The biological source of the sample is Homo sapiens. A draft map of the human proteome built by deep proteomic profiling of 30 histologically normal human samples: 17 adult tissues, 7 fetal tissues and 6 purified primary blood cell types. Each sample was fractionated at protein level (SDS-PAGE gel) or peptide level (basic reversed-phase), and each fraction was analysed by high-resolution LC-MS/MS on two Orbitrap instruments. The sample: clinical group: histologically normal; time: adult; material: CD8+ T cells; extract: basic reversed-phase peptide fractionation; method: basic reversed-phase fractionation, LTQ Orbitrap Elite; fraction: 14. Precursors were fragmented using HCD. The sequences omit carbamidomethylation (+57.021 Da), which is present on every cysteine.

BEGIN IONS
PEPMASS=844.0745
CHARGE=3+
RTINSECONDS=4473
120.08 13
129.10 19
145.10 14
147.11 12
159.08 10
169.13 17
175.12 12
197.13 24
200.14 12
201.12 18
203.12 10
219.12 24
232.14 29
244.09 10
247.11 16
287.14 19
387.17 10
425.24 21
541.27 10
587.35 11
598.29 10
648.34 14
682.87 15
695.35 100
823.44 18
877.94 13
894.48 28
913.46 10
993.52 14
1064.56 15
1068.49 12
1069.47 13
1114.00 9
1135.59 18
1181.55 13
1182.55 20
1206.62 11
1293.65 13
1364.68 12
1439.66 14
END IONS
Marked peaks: imm F = 120.08, internal-AS = 159.08, y1 = 175.12, internal-AK = 200.14, internal-LS = 201.12, y2 = 232.14, internal-DAG = 244.09, b2 = 287.14, y5 = 541.27, y6 = 598.29, y15²⁺ = 682.87, y7 = 695.35, y8 = 823.44, y19²⁺ = 877.94, y9 = 894.48, y20²⁺ = 913.46
Proposed peptides: {"[Acetyl]-MLSDTDAGDAFASAAAVAKPGPPDGR": "very likely, 90%"}
PTMs: acetylation on the N-terminus | Chemical formula: C107H168N30O39S | Calculated monoisotopic mass: 2529.1806 Da | Matched intensity: 48% | Source protein: Eomesodermin homolog (EOMES, O95936) | Protein positions: 79-104 | Protein's organism: Homo sapiens | Neutral mass: 2529.202 Da | Order not fixed by the main ion series: M1-L2, S3-D6, G8-F11, A12-V17, P22-D24